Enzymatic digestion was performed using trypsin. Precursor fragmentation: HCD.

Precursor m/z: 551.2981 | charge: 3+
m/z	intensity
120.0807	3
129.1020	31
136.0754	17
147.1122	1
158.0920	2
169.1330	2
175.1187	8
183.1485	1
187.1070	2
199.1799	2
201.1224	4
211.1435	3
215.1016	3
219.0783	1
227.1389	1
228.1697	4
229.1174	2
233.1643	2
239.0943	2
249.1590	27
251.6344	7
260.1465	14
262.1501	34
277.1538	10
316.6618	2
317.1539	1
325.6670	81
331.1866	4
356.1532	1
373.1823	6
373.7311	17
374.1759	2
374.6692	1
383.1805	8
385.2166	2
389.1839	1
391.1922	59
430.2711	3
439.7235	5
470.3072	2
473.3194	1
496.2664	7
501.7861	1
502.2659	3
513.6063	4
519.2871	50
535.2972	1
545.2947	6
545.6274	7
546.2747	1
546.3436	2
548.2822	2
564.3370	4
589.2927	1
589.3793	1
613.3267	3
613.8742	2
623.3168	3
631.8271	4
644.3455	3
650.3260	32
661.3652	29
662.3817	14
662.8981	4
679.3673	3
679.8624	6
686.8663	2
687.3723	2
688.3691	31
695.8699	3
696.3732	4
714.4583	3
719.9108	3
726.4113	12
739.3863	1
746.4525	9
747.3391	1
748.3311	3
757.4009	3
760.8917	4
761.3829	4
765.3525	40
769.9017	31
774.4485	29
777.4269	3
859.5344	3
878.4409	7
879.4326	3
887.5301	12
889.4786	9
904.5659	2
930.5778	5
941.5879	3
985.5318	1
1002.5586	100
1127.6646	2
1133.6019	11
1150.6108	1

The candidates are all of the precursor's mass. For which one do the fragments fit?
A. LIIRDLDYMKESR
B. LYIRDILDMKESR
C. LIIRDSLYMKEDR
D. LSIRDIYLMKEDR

LYIRDILDMKESR, option B.

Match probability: 99%
Matched peaks: {"y1": 175.1187, "y2": 262.1501, "y3": 391.1922, "y4": 519.2871, "y4++": 260.1465, "y5": 650.3260, "y5++": 325.6670, "y6": 765.3525, "y6++": 383.1805, "y7": 878.4409, "y7++": 439.7235, "y8++": 496.2664, "y10++": 631.8271, "y11++": 688.3691, "y12++": 769.9017, "y12+++": 513.6063, "b2": 277.1538, "b4": 546.3436, "b5": 661.3652, "b5++": 331.1866, "b6": 774.4485, "b7": 887.5301, "b8": 1002.5586, "b8++": 501.7861, "b9": 1133.6019, "b11++": 695.8699, "b12++": 739.3863, "y1-NH3": 158.0920, "y3-H2O": 373.1823, "y4-NH3": 502.2659, "y4-NH3++": 251.6344, "y5-H2O++": 316.6618, "y5-NH3++": 317.1539, "y6-H2O": 747.3391, "y6-NH3": 748.3311, "y6-H2O++": 374.1759, "y6-NH3++": 374.6692, "y10-NH3++": 623.3168, "y11-H2O++": 679.3673, "y11-NH3++": 679.8624, "y12-H2O++": 760.8917, "y12-NH3++": 761.3829, "b8-NH3": 985.5318, "b11-H2O++": 686.8663, "a2": 249.1590, "a6": 746.4525, "a7": 859.5344, "precursor-H2O+++": 545.2947, "precursor-NH3+++": 545.6274, "internal DI-CO": 201.1224, "internal DI": 229.1174, "internal IRD": 385.2166, "internal MKE": 389.1839, "internal YIRD": 548.2822, "Imm-Y": 136.0754, "b11-H2O++ isotope": 687.3723, "b11++ isotope": 696.3732}